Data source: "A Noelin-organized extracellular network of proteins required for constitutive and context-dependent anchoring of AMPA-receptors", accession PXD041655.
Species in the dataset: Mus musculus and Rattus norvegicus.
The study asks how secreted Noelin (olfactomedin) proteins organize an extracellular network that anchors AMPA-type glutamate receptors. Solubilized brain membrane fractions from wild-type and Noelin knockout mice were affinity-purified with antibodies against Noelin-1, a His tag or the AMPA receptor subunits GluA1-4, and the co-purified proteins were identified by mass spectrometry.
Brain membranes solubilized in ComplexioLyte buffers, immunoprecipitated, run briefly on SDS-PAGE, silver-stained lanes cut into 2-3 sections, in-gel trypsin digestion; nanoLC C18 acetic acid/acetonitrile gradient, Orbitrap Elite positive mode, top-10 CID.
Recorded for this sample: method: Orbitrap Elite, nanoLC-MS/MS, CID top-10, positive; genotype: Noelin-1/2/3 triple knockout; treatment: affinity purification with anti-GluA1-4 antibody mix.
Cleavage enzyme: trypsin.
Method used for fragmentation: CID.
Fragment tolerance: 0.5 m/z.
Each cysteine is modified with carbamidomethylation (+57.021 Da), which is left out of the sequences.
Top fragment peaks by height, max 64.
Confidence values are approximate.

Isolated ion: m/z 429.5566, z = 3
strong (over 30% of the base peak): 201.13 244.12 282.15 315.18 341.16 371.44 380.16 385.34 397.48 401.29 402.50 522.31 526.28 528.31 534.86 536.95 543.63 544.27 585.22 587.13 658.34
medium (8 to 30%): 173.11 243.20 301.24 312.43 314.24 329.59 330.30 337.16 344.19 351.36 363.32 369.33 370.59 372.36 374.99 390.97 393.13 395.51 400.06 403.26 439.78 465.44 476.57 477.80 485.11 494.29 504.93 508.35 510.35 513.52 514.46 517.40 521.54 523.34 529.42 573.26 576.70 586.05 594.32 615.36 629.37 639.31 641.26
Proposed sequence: VTVLDTNDNAPK, probability 0.99
Modifications: none; Elemental formula: C54H91N15O21; Precursor error: -2.7 ppm; Matched intensity: 32%; Bonds covered: 8 of 11; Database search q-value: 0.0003; Precursor neutral mass: 1285.648 Da
Fragment annotation: 173.11 is a2; 201.13 is b2; 244.12 is y2; 282.15 is b3-H2O; 315.18 is y3; 329.59 is y6 2+; 380.16 is y7 2+; 494.29 is y9 2+; 522.31 is b10 2+; 528.31 is b5; 529.42 is b5 iso1; 543.63 is y10 2+; 544.27 is y5; 594.32 is y11 2+; 629.37 is b6; 658.34 is y6